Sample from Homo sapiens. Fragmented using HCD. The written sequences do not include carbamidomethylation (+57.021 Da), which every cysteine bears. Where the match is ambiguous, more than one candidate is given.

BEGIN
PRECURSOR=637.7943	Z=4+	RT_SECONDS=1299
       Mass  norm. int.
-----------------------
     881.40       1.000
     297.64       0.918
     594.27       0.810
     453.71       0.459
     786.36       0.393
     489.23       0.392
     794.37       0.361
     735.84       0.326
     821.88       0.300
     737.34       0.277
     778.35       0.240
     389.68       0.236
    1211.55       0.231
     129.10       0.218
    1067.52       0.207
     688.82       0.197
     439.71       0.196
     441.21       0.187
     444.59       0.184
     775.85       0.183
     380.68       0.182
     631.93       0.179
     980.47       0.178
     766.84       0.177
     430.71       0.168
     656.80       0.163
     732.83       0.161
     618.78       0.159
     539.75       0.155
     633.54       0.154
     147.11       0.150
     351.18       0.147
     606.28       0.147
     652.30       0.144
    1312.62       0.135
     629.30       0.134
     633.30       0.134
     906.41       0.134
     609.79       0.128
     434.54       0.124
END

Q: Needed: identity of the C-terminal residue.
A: Lysine, i.e. K.

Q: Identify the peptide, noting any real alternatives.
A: RGHQDPSQATGTTGSSVSCTEEKK
Match probability: 99%
Other possibilities: nothing close

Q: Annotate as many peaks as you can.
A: y1-18 (129.10) | y1 (147.11) | b5(2+) (297.64) | b3 (351.18) | b7-18(2+) (380.68) | b7(2+) (389.68) | y7(2+) (441.21) | b8(2+) (453.71) | b9(2+) (489.23) | b10(2+) (539.75) | b5 (594.27) | y11(2+) (606.28) | b12-18(2+) (609.79) | b12(2+) (618.78) | p-18(4+) (633.30) | p-17(4+) (633.54) | y19(3+) (652.30) | y12(2+) (656.80) | b14-18(2+) (688.82) | b15-17(2+) (732.83) | y14(2+) (735.84) | b16-18(2+) (775.85) | b7 (778.35) | y15(2+) (786.36) | y6 (794.37) | y16(2+) (821.88) | y7 (881.40) | b8 (906.41) | y8 (980.47) | y9 (1067.52) | y11 (1211.55) | y12 (1312.62)

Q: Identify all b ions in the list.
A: b3, b5, b7, b8, b9, b10 and b12.

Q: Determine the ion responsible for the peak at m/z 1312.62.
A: m/z 1312.62 is due to y12, that is, the last 12 residues (TGSSVSCTEEKK), charge 1+.